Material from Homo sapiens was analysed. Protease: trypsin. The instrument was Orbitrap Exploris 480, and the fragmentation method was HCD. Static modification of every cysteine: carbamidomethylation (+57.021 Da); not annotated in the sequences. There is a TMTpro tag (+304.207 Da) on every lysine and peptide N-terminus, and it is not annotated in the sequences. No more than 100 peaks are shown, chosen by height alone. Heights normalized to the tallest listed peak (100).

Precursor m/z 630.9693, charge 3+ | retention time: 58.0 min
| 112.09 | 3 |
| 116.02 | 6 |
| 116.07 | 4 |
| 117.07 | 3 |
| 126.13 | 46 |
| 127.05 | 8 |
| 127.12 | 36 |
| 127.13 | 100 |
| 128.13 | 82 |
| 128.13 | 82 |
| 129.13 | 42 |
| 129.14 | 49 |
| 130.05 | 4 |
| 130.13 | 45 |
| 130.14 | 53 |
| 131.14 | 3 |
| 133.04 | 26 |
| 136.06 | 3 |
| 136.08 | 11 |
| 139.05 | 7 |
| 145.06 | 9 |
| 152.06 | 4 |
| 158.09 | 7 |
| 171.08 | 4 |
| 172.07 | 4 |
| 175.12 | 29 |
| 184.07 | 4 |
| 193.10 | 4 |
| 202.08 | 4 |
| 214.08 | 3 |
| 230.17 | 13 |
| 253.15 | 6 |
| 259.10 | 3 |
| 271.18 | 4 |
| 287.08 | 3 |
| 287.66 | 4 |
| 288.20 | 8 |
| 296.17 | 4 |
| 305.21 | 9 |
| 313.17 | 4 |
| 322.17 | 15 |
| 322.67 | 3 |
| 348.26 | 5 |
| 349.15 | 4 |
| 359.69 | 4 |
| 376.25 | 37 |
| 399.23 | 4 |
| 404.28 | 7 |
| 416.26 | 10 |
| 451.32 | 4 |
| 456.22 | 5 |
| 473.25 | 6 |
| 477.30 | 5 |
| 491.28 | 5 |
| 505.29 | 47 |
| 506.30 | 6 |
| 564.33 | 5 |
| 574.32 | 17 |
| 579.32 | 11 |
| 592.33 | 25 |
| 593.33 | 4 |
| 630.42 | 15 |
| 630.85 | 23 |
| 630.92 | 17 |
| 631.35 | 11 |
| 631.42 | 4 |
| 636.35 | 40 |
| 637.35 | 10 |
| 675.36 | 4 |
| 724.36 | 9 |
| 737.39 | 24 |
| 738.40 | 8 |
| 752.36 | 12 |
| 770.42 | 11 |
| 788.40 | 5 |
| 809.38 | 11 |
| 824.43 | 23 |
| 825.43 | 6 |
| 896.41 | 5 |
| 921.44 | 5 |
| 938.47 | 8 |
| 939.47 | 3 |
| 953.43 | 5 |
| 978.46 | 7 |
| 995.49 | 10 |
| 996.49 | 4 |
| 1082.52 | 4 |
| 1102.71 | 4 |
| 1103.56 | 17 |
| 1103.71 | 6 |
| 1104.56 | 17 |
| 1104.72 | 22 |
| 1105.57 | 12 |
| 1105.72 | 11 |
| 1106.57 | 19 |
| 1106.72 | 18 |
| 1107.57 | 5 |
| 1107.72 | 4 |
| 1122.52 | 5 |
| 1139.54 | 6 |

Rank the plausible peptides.
- AESCGSGNSTGYQIR, probability 99%

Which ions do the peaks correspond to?
112.09 (Imm-R-NH3); 117.07 (int GS-CO); 126.13 (tag reporter); 127.05 (int GS-H2O); 127.12 (tag reporter); 127.13 (tag reporter); 128.13 (tag reporter); 128.13 (tag reporter); 129.13 (tag reporter); 129.14 (tag reporter); 130.13 (tag reporter); 130.14 (tag reporter); 131.14 (tag reporter); 133.04 (Imm-C(cam)); 136.08 (Imm-Y); 145.06 (int GS); 158.09 (y1-NH3); 172.07 (int GN); 175.12 (y1); 184.07 (int NS-H2O); 202.08 (int NS); 259.10 (int SGN); 271.18 (y2-NH3); 288.20 (y2); 305.21 (tag ion); 348.26 (a1); 349.15 (int GYQ); 376.25 (b1); 399.23 (y3-NH3); 416.26 (y3); 477.30 (a2); 505.29 (b2); 506.30 (b2 13C); 564.33 (a3); 574.32 (b3-H2O); 579.32 (y4); 592.33 (b3); 593.33 (b3 13C); 636.35 (y5); 637.35 (y5 13C); 724.36 (a4); 737.39 (y6); 738.40 (y6 13C); 752.36 (b4); 809.38 (b5); 824.43 (y7); 825.43 (y7 13C); 896.41 (b6); 921.44 (y8-NH3); 938.47 (y8); 939.47 (y8 13C); 953.43 (b7); 978.46 (y9-NH3); 995.49 (y9); 996.49 (y9 13C); 1082.52 (y10); 1122.52 (y11-NH3); 1139.54 (y11)